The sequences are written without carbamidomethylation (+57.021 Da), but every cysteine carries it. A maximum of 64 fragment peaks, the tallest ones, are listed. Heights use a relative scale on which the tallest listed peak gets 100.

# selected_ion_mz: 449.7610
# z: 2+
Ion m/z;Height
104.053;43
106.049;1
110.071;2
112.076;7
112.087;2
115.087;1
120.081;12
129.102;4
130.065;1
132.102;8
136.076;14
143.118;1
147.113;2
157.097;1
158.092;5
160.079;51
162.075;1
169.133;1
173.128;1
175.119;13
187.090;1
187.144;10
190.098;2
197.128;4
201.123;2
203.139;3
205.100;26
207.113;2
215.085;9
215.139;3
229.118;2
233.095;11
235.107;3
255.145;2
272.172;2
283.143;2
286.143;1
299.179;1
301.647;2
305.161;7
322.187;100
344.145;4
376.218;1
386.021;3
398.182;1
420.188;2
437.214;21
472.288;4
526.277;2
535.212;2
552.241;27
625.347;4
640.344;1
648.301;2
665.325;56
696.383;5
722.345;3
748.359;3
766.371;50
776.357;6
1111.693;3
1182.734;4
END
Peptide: KPWNVAAL
Reliability: 0.60
Annotated peaks:
m/z 132.102: y1+
m/z 203.139: y2+
m/z 526.277: b4+
m/z 625.347: b5+
m/z 696.383: b6+

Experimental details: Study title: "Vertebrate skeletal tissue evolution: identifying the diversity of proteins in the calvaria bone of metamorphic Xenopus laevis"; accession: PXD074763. Biological source: Xenopus laevis. Conditions of this sample: material: calvaria bone (frontoparietal); time: stage NF60 (metamorphic tadpole). Proteins were cut into peptides with trypsin. The instrument used was Q Exactive HF-X. These are deconvoluted peaks, so an ion of higher charge, the precursor included, can appear at its 1+ m/z.